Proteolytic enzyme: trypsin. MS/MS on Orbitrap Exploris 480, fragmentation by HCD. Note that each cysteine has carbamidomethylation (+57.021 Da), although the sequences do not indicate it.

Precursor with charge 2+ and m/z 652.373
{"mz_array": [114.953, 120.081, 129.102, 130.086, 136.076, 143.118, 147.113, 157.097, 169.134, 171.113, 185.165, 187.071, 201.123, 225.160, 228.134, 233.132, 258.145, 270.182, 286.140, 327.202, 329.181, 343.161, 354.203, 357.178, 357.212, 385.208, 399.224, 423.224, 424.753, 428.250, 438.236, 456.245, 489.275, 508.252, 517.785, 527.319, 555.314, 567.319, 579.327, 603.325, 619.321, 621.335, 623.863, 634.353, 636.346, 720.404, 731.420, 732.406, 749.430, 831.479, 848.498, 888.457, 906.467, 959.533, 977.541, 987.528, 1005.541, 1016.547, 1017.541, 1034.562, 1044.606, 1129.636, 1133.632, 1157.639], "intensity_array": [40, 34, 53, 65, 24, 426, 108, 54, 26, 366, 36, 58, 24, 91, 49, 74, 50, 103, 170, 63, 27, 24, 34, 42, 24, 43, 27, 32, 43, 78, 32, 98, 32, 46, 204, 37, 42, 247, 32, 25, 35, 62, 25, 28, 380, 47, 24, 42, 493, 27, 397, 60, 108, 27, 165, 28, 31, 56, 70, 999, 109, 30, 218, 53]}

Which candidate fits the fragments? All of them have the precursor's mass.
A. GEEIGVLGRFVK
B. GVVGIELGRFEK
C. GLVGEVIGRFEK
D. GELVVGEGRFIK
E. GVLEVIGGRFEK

GLVGEVIGRFEK, candidate C.

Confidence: 0.99
Assignments:
120.08 → immonium F
129.10 → y1-H2O
130.09 → y1-NH3
143.12 → a2
147.11 → y1
157.10 → internal-VG
171.11 → b2
187.07 → internal-GE
258.15 → y2-H2O
270.18 → b3
286.14 → internal-VGE
327.20 → b4
385.21 → internal-VGEV
399.22 → internal-LVGE
423.22 → y3
424.75 → y7++
428.25 → a5
438.24 → b5-H2O
456.25 → b5
489.28 → y8++
517.79 → y9++
527.32 → a6
555.31 → b6
567.32 → y10++
579.33 → y4
619.32 → y5-NH3
623.86 → y11++
636.35 → y5
731.42 → y6-H2O
732.41 → y6-NH3
749.43 → y6
831.48 → y7-NH3
848.50 → y7
959.53 → y8-H2O
977.54 → y8
1016.55 → y9-H2O
1017.54 → y9-NH3
1034.56 → y9
1129.64 → a11
1133.63 → y10
1157.64 → b11